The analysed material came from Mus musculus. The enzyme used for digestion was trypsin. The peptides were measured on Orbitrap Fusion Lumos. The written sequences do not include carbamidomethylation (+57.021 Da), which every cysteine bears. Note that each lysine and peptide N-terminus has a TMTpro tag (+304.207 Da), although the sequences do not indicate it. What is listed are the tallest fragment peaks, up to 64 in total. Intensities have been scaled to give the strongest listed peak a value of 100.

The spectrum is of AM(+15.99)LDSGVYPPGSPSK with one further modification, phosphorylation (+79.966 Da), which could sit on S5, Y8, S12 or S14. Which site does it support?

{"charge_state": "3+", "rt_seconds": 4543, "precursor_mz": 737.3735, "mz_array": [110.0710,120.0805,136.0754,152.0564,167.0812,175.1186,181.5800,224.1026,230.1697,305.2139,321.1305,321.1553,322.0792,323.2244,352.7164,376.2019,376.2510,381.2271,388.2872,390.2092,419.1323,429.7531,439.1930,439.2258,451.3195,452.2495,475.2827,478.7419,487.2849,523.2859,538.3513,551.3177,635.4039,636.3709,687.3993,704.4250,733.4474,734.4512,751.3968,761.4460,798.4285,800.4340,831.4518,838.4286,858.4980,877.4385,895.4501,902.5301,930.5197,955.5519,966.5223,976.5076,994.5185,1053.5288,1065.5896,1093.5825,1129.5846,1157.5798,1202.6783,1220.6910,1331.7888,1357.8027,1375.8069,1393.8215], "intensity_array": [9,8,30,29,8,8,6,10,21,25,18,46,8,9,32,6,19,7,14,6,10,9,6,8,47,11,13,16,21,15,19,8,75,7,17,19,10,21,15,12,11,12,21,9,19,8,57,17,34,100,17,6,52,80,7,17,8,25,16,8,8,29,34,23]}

The modification is placed on S12, which gives AM(+15.99)LDSGVYPPGS(+79.97)PSK. On the basis of y2 at 538.3513 and y3 at 635.4039, the site that fits is S12, not S14. y6^2 at 478.7419, y7 at 1053.5288 and b8 at 1157.5798 can be matched with the modification on S12, but not with it on Y8. Placement on S12 fits b6 at 895.4501, b7 at 994.5185 and y7 at 1053.5288; placement on S5 does not.

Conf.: 0.99
Assignments: 451.3195 is y1, 538.3513 is y2, 635.4039 is y3, 478.7419 is y6^2, 1053.5288 is y7, 376.2510 is b1, 523.2859 is b2, 636.3709 is b3, 751.3968 is b4, 838.4286 is b5, 895.4501 is b6, 994.5185 is b7, 1157.5798 is b8, 704.4250 is y4-H3PO4, 352.7164 is y4-H3PO4^2, 761.4460 is y5-H3PO4, 381.2271 is y5-H3PO4^2, 858.4980 is y6-H3PO4, 429.7531 is y6-H3PO4^2, 955.5519 is y7-H3PO4, 687.3993 is b4-CH4SO, 831.4518 is b6-CH4SO, 877.4385 is b6-H2O, 930.5197 is b7-CH4SO, 976.5076 is b7-H2O, 1093.5825 is b8-CH4SO, 966.5223 is a7, 1129.5846 is a8, 322.0792 is internal PGS(+79.97), 419.1323 is internal PPGS(+79.97), 136.0754 is immonium Y, 305.2139 is tag ion